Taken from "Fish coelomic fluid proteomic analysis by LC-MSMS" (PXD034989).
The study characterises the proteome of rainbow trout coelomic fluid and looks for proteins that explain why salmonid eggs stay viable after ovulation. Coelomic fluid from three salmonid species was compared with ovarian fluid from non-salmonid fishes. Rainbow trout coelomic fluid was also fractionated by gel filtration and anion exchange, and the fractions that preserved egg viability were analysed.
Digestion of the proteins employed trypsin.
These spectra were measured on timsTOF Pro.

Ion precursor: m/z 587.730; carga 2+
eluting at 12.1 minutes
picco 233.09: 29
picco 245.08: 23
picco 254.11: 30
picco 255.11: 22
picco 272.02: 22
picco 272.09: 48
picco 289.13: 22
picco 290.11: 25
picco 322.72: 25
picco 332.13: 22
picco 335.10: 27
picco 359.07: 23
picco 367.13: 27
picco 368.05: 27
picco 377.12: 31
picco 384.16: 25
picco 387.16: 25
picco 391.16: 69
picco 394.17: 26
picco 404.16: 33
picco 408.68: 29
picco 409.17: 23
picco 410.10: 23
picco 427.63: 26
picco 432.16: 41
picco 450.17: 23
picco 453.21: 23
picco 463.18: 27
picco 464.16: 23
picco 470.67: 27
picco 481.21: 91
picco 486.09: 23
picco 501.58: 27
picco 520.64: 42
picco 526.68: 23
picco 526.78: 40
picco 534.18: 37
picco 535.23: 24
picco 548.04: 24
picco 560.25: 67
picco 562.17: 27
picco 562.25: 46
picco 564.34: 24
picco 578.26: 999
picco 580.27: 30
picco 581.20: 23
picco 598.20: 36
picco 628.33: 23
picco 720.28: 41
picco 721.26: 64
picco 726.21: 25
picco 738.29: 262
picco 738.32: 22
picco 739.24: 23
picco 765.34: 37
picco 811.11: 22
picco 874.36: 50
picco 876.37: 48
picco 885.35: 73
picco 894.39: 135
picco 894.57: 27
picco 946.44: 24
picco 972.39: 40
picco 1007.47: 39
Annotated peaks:
y3+ +SC(cam)K 394.17
y4+ +S 481.21
y5+ +P 578.26
y6+ +C(cam) 738.29
y7+ +F 885.35
y8+ +S 972.39
y2-H2O+ 289.13
y2-NH3+ 290.11
y5-H2O+ 560.25
y6-H2O+ 720.28
y6-NH3+ 721.26
b3-H2O+ 272.09
SSC(cam) internal 335.10
C(cam)PSS internal 432.16
Peptide call: SDSFC(cam)PSSC(cam)K [almost certain, 99%]
Mods: carbamidomethylation on C5 and carbamidomethylation on C9 | Formula: C46H71N13O19S2 | Theoretical neutral mass: 1173.4431 Da | Matched intensity: 54% | Bond coverage: 6 of 9 | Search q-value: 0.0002 | Residues whose order the peaks leave open: S1-D2, S8-K10